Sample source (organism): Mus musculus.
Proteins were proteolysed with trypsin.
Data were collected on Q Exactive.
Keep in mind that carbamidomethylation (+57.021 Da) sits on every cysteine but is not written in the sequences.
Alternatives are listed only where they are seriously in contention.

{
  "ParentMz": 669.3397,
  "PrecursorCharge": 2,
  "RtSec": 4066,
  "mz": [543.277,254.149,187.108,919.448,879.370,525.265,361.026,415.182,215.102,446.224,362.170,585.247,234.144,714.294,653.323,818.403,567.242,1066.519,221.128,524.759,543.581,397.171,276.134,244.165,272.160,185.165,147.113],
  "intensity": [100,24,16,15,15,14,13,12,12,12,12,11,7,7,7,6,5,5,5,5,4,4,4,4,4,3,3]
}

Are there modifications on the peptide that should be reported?
No modifications to list.

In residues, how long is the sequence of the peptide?
Residues: 12.

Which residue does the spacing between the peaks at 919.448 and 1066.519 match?
The separation is 147.071, consistent with phenylalanine (F) at residue mass 147.068.

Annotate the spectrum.
y_1 +K (147.113); y_2 +S (234.144); y_4 +PD (446.224); y_5 +P (543.277); y_7 +FQ (818.403); y_8 +T (919.448); y_9 +F (1066.519); b_3 +ASL (272.160); y_5-H2O (525.265); y_6-H2O (653.323); y_9-H2O 2+ (524.759); b_3-H2O (254.149); a_3 (244.165); internal-FQ (276.134); internal-PPDS (397.171)

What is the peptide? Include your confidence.
ASLFTFQPPDSK
Est. probability: 99%
Runners-up: none in contention

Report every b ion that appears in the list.
b3.

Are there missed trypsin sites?
No site was missed.

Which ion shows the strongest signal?
The signal at m/z 543.277 is annotated y_5: the last 5 residues (PPDSK), charge 1+.